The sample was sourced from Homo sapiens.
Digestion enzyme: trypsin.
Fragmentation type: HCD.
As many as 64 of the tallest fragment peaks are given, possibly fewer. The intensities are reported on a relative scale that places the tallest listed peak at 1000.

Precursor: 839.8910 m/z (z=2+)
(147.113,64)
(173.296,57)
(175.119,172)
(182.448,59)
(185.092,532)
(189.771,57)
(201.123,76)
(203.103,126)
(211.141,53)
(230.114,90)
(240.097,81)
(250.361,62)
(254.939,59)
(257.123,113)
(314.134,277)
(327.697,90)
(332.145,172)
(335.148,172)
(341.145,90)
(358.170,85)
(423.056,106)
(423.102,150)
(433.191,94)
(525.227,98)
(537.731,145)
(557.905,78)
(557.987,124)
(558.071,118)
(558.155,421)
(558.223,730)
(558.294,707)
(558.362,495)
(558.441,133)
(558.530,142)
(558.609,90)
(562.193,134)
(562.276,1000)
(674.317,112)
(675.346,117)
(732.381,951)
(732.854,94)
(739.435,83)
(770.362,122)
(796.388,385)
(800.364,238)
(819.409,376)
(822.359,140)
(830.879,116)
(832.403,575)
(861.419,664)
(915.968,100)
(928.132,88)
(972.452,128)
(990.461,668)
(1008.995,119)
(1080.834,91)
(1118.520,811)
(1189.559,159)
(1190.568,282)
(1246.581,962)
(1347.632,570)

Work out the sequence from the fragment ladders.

The precursor at m/z 839.8910 with charge 2+ has a neutral mass of 1677.767 Da.

y series, read from the C-terminus, beginning at water plus a proton (19.018):
y1 175.119: +156.101 = R
y2 335.148: +160.029 = C(+57.02)
y? 562.276: +227.128 = possibly A + R, or L/I + N, or Q + V
y? 732.381: +170.105 = possibly A + V, or G + L/I
y? 861.419: +129.038 = E
y? 990.461: +129.042 = perhaps E
y? 1118.520: +128.059 = Q
y? 1189.559: +71.039 = A
y? 1246.581: +57.022 = G
y? 1347.632: +101.051 = T
Difference between MH+ and the last y ion: 331.14 = residues not identified by this step

b ladder, read from the N-terminal end, beginning with a proton (1.007):
b2 203.103: +202.096 = possibly A + M, or T + T
b3 332.145: +129.042 = E
b4 433.191: +101.046 = T

These steps get as far as {202.096}ETGAQ{129.042}E{170.105}{227.128}C[Carbamidomethyl]R, leaving the gaps open.

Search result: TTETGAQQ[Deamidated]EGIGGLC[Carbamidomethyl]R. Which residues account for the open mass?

TT weighs 202.095, for the gap of 202.096.
Q[Deamidated] weighs 129.043, for the gap of 129.042.
GI weighs 170.106, for the gap of 170.105.
GGL weighs 227.127, for the gap of 227.128.
Calculated mass 1677.763 Da; observed 1677.767 Da.

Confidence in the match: good
Matched peaks:
- y1, 175.119
- y2, 335.148
- y5, 562.276
- y7, 732.381
- y8, 861.419
- y9, 990.461
- y10, 1118.520
- y11, 1189.559
- y12, 1246.581
- y13, 1347.632
- y13++, 674.317
- b2, 203.103
- b3, 332.145
- b4, 433.191
- y9-H2O, 972.452
- b2-H2O, 185.092
- b3-H2O, 314.134
- parent-H2O++, 830.879
- TGA internal, 230.114
- GAQ internal, 257.123
- TGAQ internal, 358.170